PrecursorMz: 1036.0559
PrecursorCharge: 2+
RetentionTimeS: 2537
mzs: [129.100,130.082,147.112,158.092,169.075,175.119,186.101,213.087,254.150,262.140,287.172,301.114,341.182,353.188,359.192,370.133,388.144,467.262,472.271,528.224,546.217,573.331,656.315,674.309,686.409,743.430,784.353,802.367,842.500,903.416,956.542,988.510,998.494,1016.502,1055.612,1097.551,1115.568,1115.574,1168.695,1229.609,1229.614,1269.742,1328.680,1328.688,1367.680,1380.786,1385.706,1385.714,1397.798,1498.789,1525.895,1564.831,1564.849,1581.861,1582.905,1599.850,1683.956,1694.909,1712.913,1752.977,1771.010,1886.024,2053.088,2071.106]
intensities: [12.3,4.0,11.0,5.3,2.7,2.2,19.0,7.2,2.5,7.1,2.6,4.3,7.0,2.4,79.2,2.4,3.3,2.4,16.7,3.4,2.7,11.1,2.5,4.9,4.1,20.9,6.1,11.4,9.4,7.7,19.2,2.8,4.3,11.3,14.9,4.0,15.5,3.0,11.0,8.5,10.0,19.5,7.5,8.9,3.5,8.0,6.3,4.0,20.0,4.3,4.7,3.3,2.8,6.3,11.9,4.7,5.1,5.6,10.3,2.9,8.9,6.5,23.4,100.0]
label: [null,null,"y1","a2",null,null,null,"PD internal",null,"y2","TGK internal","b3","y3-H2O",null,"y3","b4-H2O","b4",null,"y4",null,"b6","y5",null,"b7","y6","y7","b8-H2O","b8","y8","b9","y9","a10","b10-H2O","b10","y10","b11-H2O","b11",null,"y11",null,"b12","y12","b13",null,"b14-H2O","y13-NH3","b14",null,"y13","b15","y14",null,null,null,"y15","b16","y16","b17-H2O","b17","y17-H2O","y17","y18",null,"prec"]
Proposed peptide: NADSTGKQTLVNVGLTLPDK 0.99
PTMs: none; Share of listed intensity explained: 83%; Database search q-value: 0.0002; From protein: Ig mu chain C region (EOD39_18403, A0A444V141); Residues: 220-239; Order not fixed by the main ion series: N1-A2

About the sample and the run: This sample is of Acipenser baerii origin. Seminal plasma by double centrifugation, 3 kDa concentration; TCEP reduction, MMTS alkylation, trypsin digestion, HLB desalting; Evosep One with C18 column, Orbitrap Exploris 480 DDA HCD, four MS1 ranges (350-600, 600-800, 800-1400, 350-1400 m/z). The sample: material: seminal plasma; treatment: LH-RH injection. Proteolytic enzyme: trypsin. Spectra from Orbitrap Exploris 480.